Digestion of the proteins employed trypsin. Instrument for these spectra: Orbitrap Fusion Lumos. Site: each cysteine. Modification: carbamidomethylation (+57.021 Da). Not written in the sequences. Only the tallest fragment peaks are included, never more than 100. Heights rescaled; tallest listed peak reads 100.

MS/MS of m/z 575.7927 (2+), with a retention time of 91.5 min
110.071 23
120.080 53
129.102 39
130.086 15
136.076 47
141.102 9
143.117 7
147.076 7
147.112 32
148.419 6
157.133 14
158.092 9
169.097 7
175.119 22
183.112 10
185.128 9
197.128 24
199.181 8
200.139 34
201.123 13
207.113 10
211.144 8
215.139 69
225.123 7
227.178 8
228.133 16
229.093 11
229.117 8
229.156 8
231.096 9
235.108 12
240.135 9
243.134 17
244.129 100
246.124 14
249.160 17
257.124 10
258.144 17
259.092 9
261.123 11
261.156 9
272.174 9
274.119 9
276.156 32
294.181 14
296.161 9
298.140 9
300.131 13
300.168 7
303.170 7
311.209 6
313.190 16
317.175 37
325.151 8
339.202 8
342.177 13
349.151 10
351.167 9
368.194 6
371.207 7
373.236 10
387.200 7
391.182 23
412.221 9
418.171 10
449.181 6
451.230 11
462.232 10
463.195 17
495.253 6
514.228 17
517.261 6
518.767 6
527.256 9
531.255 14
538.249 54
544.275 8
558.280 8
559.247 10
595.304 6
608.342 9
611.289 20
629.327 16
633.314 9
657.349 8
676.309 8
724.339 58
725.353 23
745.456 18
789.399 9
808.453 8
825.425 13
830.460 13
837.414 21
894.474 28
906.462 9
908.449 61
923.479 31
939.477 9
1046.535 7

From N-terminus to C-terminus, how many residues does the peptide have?
A total of 9 residues.

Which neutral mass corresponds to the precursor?
Neutral mass = 2 × (m/z − 1.00728) = 1149.571 Da.

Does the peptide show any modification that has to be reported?
No modifications to list.

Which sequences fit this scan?
EIALWFDEK
How sure: confident, 99%
Lower-ranked matches: none in contention

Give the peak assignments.
ion	m/z
a2	215.139
y7	908.449
y5	724.339
y4	538.249
imm F	120.080
y1-18	129.102
y1	147.112
y2	276.156
y3	391.182
y6	837.414
b2	243.134
y2-18	258.144
y1-17	130.086
b3-18	296.161
b2-18	225.123
ALW internal	371.207
WFD internal	449.181